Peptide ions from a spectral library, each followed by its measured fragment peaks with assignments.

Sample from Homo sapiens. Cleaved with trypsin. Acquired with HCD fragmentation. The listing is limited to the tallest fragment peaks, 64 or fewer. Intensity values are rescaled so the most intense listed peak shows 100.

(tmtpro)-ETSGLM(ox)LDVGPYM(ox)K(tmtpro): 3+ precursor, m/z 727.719
```text
mz 120.080 abund 23
mz 136.075 abund 23 imm Y
mz 155.081 abund 23 internal-GP
mz 157.097 abund 6 internal-VG
mz 167.081 abund 12
mz 169.133 abund 6
mz 175.118 abund 7
mz 185.091 abund 9
mz 197.128 abund 7
mz 201.123 abund 6
mz 227.838 abund 9
mz 227.846 abund 7
mz 230.170 abund 14
mz 233.127 abund 18
mz 233.179 abund 7
mz 261.124 abund 11 internal-LM(ox)
mz 266.149 abund 7
mz 305.213 abund 21 tag ion
mz 312.155 abund 8
mz 318.144 abund 10 internal-GPY
mz 323.224 abund 14
mz 376.153 abund 12 internal-M(ox)LD
mz 381.212 abund 10 y_3++
mz 388.286 abund 13
mz 396.723 abund 13
mz 426.251 abund 8 y_5-CH4SO++
mz 429.738 abund 30 y_4++
mz 434.255 abund 19 b_1
mz 449.756 abund 8
mz 451.318 abund 88 y_1
mz 458.249 abund 25 y_5++
mz 470.241 abund 24
mz 498.744 abund 12
mz 509.283 abund 10
mz 520.272 abund 9
mz 522.355 abund 11
mz 534.355 abund 32 y_2-CH4SO
mz 535.302 abund 12 b_2
mz 548.370 abund 8
mz 552.297 abund 14
mz 598.353 abund 33 y_2
mz 622.334 abund 16 b_3
mz 661.346 abund 7 b_4-H2O
mz 678.353 abund 5
mz 679.356 abund 96 b_4
mz 694.735 abund 6
mz 697.418 abund 19 y_3-CH4SO
mz 761.416 abund 16 y_3
mz 764.444 abund 23 a_5
mz 792.439 abund 100 b_5
mz 794.471 abund 27 y_4-CH4SO
mz 831.742 abund 8
mz 851.492 abund 36 y_5-CH4SO
mz 858.468 abund 21 y_4
mz 875.476 abund 12 b_6-CH4SO
mz 898.502 abund 8
mz 915.489 abund 32 y_5
mz 939.474 abund 30 b_6
mz 975.537 abund 6
mz 1052.557 abund 7 b_7
mz 1103.586 abund 23 b_8-CH4SO
mz 1167.585 abund 28 b_8
mz 1266.650 abund 10 b_9
mz 1323.672 abund 10 b_10
```
Confidence: almost certain

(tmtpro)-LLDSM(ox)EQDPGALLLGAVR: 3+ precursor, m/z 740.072
```text
mz 120.080 abund 21
mz 136.075 abund 7
mz 153.066 abund 6
mz 155.081 abund 16 internal-PG
mz 171.113 abund 3 internal-LG
mz 175.119 abund 12 y_1
mz 181.060 abund 4
mz 183.149 abund 4
mz 212.103 abund 4
mz 213.086 abund 6 internal-DP
mz 216.097 abund 4 internal-QD-CO
mz 226.082 abund 5
mz 226.118 abund 25 internal-PGA
mz 227.842 abund 53
mz 230.169 abund 7
mz 240.097 abund 9
mz 244.092 abund 6 internal-QD
mz 257.160 abund 5 y_2-NH3
mz 270.108 abund 4 internal-DPG
mz 296.124 abund 6
mz 305.213 abund 10 tag ion
mz 311.207 abund 5
mz 321.180 abund 7
mz 323.224 abund 8
mz 339.202 abund 11 internal-PGAL
mz 341.145 abund 5 internal-QDP
mz 355.125 abund 3
mz 388.288 abund 4
mz 390.303 abund 5 a_1
mz 402.245 abund 19 y_4
mz 418.297 abund 28 b_1
mz 424.291 abund 5
mz 431.737 abund 6
mz 451.318 abund 19
mz 452.285 abund 5 internal-PGALL
mz 483.807 abund 13 y_10++
mz 515.328 abund 17 y_5
mz 531.381 abund 18 b_2
mz 548.369 abund 4
mz 564.403 abund 7
mz 579.379 abund 5
mz 586.292 abund 4
mz 594.805 abund 7
mz 628.412 abund 22 y_6
mz 632.366 abund 5
mz 646.407 abund 40 b_3
mz 659.439 abund 4
mz 663.337 abund 4
mz 707.401 abund 4
mz 715.428 abund 19 b_4-H2O
mz 733.439 abund 24 b_4
mz 745.449 abund 14
mz 812.532 abund 9 y_8
mz 816.475 abund 6 b_5-CH4SO
mz 869.553 abund 17 y_9
mz 880.474 abund 14 b_5
mz 966.542 abund 4
mz 966.606 abund 100 y_10
mz 1009.517 abund 8 b_6
mz 1012.066 abund 4
mz 1081.633 abund 19 y_11
mz 1137.577 abund 4 b_7
mz 1188.599 abund 6 b_8-CH4SO
mz 1252.598 abund 13 b_8
```
Confidence: almost certain

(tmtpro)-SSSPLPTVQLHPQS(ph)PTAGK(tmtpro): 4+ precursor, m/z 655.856
```text
mz 120.081 abund 8
mz 136.075 abund 12
mz 167.081 abund 4
mz 171.112 abund 9 internal-PT-CO
mz 175.119 abund 6
mz 181.097 abund 9 internal-PT-H2O
mz 183.149 abund 4
mz 199.107 abund 10 internal-PT
mz 222.123 abund 4
mz 227.840 abund 13
mz 230.170 abund 11
mz 233.180 abund 5
mz 305.213 abund 13 tag ion
mz 323.180 abund 5
mz 323.224 abund 11
mz 388.287 abund 6
mz 392.245 abund 6 b_1
mz 423.753 abund 4 y_6-H3PO4++
mz 426.233 abund 9 internal-PTVQ
mz 451.319 abund 33 y_1
mz 452.282 abund 9
mz 461.266 abund 5 b_2-H2O
mz 475.318 abund 9
mz 479.277 abund 9 b_2
mz 508.340 abund 23 y_2
mz 522.355 abund 7
mz 538.314 abund 9 a_3
mz 548.298 abund 45 b_3-H2O
mz 548.371 abund 4
mz 564.402 abund 7
mz 566.309 abund 70 b_3
mz 579.377 abund 16 y_3
mz 580.339 abund 6
mz 585.297 abund 4 y_8++
mz 588.402 abund 6
mz 606.882 abund 100
mz 611.356 abund 4
mz 615.887 abund 30
mz 617.363 abund 7
mz 623.392 abund 4
mz 631.409 abund 4
mz 636.396 abund 5
mz 648.381 abund 6
mz 649.359 abund 8
mz 676.375 abund 13 internal-PTVQLH
mz 680.424 abund 4 y_4
mz 748.450 abund 11 a_5
mz 762.446 abund 7
mz 775.445 abund 5
mz 776.445 abund 33 b_5
mz 777.484 abund 11 y_5
mz 846.501 abund 7 y_6-H3PO4
mz 861.516 abund 6
mz 873.992 abund 14 y_14-H3PO4++
mz 922.980 abund 5 y_14++
mz 970.506 abund 5
mz 1051.622 abund 12
mz 1052.620 abund 13
mz 1055.634 abund 6
mz 1057.638 abund 12
mz 1071.608 abund 12 y_8-H3PO4
mz 1149.598 abund 4
mz 1155.616 abund 4
mz 1169.586 abund 5 y_8
```
Confidence: almost certain

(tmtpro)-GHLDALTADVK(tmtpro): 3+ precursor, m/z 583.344
```text
mz 145.097 abund 4 internal-TA-CO
mz 159.076 abund 1 internal-DA-CO
mz 173.092 abund 2 internal-TA
mz 187.071 abund 2 internal-DA
mz 187.107 abund 1
mz 197.128 abund 2 internal-LT-H2O
mz 215.139 abund 1 internal-LT
mz 219.097 abund 1
mz 227.838 abund 2
mz 227.846 abund 3
mz 229.082 abund 2
mz 229.118 abund 3 internal-LD
mz 230.170 abund 4
mz 233.179 abund 1
mz 235.119 abund 3
mz 236.153 abund 14
mz 247.092 abund 3
mz 250.150 abund 16 b_2++
mz 288.118 abund 4 internal-TAD
mz 292.695 abund 2
mz 300.155 abund 1 internal-LDA
mz 305.214 abund 6 tag ion
mz 306.692 abund 6 b_3++
mz 322.240 abund 1
mz 323.224 abund 2
mz 328.214 abund 2
mz 334.240 abund 1 a_1
mz 355.201 abund 2 b_4-H2O++
mz 362.235 abund 15 b_1
mz 363.704 abund 2
mz 364.206 abund 100 b_4++
mz 376.722 abund 1
mz 385.727 abund 4
mz 388.287 abund 2
mz 399.724 abund 56 b_5++
mz 433.263 abund 4
mz 442.268 abund 3
mz 451.318 abund 29 y_1
mz 456.266 abund 6 b_6++
mz 468.290 abund 4
mz 471.298 abund 9 a_2
mz 484.776 abund 1
mz 497.784 abund 14 b_7-H2O++
mz 499.293 abund 36 b_2
mz 506.790 abund 3 b_7++
mz 519.305 abund 1
mz 550.386 abund 15 y_2
mz 566.267 abund 1
mz 567.268 abund 1
mz 588.376 abund 2
mz 599.821 abund 3 b_9++
mz 612.377 abund 3 b_3
mz 659.898 abund 2
mz 665.413 abund 19 y_3
mz 695.416 abund 1
mz 727.403 abund 10 b_4
mz 736.450 abund 15 y_4
mz 770.446 abund 1 a_5
mz 798.440 abund 6 b_5
mz 819.488 abund 1 y_5-H2O
mz 837.498 abund 13 y_5
mz 911.522 abund 2 b_6
mz 935.572 abund 1
mz 950.581 abund 2 y_6
```
Confidence: almost certain

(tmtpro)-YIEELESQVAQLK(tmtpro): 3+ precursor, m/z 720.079
```text
mz 120.080 abund 34
mz 136.061 abund 4
mz 136.075 abund 7 imm Y
mz 175.119 abund 4
mz 181.060 abund 5
mz 181.097 abund 13
mz 183.112 abund 5
mz 197.128 abund 6
mz 199.071 abund 7
mz 200.102 abund 5 internal-AQ
mz 211.180 abund 7
mz 216.097 abund 16 internal-SQ
mz 225.196 abund 6
mz 227.840 abund 34
mz 227.848 abund 5
mz 230.169 abund 10
mz 233.179 abund 4
mz 239.175 abund 6
mz 243.133 abund 11 internal-IE
mz 259.092 abund 4 internal-EE
mz 305.213 abund 17 tag ion
mz 315.166 abund 4 internal-SQV
mz 327.129 abund 9
mz 355.706 abund 8
mz 388.288 abund 7
mz 420.227 abund 7
mz 440.281 abund 7 a_1
mz 446.158 abund 6
mz 451.318 abund 85 y_1
mz 468.276 abund 21 b_1
mz 476.767 abund 20
mz 481.786 abund 6
mz 495.298 abund 6
mz 522.355 abund 12
mz 532.340 abund 16
mz 541.289 abund 10
mz 564.402 abund 49 y_2
mz 575.800 abund 4
mz 580.362 abund 4
mz 581.360 abund 28 b_2
mz 584.803 abund 5
mz 611.295 abund 7
mz 636.358 abund 5
mz 637.362 abund 10
mz 675.433 abund 8 y_3-NH3
mz 681.409 abund 7
mz 690.388 abund 5
mz 692.461 abund 21 y_3
mz 710.402 abund 35 b_3
mz 733.450 abund 6
mz 763.497 abund 38 y_4
mz 784.427 abund 10
mz 811.448 abund 6 a_4
mz 823.373 abund 14
mz 839.444 abund 100 b_4
mz 862.566 abund 9 y_5
mz 924.534 abund 5 a_5
mz 952.527 abund 29 b_5
mz 963.566 abund 6
mz 1081.570 abund 22 b_6
mz 1150.588 abund 10 b_7-H2O
mz 1161.530 abund 4
mz 1168.603 abund 5 b_7
mz 1296.662 abund 6 b_8
```
Confidence: almost certain